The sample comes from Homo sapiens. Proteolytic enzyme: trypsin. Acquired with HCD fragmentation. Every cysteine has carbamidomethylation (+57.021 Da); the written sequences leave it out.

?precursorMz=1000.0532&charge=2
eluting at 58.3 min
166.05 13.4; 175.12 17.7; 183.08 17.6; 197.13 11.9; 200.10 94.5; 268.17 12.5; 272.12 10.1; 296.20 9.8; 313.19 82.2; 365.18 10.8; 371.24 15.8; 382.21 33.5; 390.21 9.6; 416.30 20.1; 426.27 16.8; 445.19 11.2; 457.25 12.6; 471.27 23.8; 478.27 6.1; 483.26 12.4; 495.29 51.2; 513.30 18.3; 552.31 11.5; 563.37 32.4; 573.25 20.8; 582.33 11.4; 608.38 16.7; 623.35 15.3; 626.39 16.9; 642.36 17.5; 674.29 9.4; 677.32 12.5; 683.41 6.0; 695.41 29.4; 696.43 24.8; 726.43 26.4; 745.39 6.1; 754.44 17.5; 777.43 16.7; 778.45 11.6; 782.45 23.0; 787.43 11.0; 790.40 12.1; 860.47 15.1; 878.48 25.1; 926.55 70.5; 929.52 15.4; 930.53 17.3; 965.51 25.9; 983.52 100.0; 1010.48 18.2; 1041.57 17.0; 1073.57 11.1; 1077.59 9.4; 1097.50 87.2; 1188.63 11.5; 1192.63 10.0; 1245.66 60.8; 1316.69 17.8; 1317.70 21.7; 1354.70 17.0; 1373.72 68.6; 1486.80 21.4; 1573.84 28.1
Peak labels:
183.08 b2-NH3
200.10 b2
313.19 b3
416.30 y3
426.27 b4
495.29 b5-H2O
513.30 b5
563.37 y4
608.38 b6-H2O
626.39 b6
683.41 b7
726.43 y5
754.44 b8
926.55 y7
1041.57 y8
1073.57 b11
1188.63 y9
1245.66 y10
1316.69 y11
1317.70 y11+i
1373.72 y12
1486.80 y13
1573.84 y14
Ranked matches: {"AQILSLGAGFDSLYFRLK": 0.99}
Chemical formula: C94H147N23O25; Calculated mass: 1998.0938 Da; Cleavages seen: 13 of 17